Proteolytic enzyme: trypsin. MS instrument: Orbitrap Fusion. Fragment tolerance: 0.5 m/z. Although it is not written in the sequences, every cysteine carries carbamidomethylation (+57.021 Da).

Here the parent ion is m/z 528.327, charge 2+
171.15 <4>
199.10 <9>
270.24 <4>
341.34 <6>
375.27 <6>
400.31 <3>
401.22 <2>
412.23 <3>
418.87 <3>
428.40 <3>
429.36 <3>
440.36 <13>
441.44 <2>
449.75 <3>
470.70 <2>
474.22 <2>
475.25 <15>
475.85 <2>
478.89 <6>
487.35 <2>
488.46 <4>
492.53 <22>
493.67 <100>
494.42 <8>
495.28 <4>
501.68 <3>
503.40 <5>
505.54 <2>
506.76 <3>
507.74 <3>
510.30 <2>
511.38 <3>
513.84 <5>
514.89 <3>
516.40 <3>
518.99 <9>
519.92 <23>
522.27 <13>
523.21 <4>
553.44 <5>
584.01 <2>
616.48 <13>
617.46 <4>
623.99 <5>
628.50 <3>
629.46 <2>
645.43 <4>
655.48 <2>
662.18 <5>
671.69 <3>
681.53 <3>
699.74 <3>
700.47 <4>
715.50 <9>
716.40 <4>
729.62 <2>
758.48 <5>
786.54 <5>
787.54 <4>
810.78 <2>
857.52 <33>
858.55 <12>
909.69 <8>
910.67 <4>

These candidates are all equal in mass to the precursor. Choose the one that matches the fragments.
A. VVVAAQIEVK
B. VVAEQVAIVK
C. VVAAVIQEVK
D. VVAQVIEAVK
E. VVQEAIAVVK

Which one? C, VVAAVIQEVK.

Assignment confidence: firm, 99%
Labelled peaks: a(2) 171.15; b(2) 199.10; b(3) 270.24; b(4) 341.34; y(3) 375.27; b(5) 440.36; b(5) M+1 441.44; y(4) 503.40; b(6) 553.44; y(5) 616.48; y(5) M+1 617.46; b(7) 681.53; y(6) 715.50; y(6) M+1 716.40; y(7) 786.54; y(8) 857.52; y(8) M+1 858.55; b(9) 909.69; b(9) M+1 910.67